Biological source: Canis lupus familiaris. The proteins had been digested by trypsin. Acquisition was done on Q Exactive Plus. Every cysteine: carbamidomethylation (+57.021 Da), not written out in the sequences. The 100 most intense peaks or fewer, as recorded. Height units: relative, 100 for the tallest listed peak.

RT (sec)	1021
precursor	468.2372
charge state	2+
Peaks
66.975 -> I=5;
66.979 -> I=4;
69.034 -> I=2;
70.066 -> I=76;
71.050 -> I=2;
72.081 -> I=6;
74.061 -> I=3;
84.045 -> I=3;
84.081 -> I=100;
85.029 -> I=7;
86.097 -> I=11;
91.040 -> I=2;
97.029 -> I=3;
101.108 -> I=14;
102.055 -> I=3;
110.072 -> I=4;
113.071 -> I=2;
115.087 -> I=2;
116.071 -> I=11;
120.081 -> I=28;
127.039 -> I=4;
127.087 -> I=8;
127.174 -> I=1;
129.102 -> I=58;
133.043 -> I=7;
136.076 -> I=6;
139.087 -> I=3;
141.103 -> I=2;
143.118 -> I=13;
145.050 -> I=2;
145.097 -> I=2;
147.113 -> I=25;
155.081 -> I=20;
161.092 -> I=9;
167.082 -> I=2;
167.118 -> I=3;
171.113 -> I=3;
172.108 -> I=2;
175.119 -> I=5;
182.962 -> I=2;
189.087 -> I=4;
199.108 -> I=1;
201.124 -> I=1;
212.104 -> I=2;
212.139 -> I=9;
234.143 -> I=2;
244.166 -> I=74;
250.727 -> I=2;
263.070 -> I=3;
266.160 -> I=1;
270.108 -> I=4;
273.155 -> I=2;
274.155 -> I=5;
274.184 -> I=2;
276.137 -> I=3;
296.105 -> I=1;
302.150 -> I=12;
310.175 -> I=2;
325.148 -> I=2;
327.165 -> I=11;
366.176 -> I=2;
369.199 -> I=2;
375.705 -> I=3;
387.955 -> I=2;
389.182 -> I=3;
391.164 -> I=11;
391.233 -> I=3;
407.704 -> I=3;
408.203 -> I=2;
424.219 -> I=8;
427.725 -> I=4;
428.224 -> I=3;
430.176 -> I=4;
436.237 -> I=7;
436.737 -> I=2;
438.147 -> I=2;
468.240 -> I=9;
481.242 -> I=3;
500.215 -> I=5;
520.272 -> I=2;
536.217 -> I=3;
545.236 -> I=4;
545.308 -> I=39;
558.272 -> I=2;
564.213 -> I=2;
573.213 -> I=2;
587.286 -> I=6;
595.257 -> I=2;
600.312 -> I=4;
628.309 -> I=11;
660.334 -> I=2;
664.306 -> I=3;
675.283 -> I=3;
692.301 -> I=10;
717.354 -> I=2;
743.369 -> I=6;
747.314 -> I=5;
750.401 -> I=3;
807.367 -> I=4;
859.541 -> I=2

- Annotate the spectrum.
  y1 147.11, y2 244.17, y3 391.23, y5 545.31, y5++ 273.16, y6 660.33, y7 807.37, b2 276.14, b3 391.16, b5 545.24, b6 692.30, y1-H2O 129.10, y7-CH4SO 743.37, b2-CH4SO 212.14, b3-CH4SO 327.17, b4-CH4SO 424.22, b5-CH4SO 481.24, b6-CH4SO 628.31, b6-NH3 675.28, a1 101.11, precursor-CH4SO++ 436.24, internal DPG 270.11, internal PGF 302.15, immonium P 70.07, immonium K-NH3 84.08, immonium F 120.08, precursor-CH4SO++ isotope 436.74

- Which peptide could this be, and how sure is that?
  KM(+15.99)DPGFPK (confidence 99%)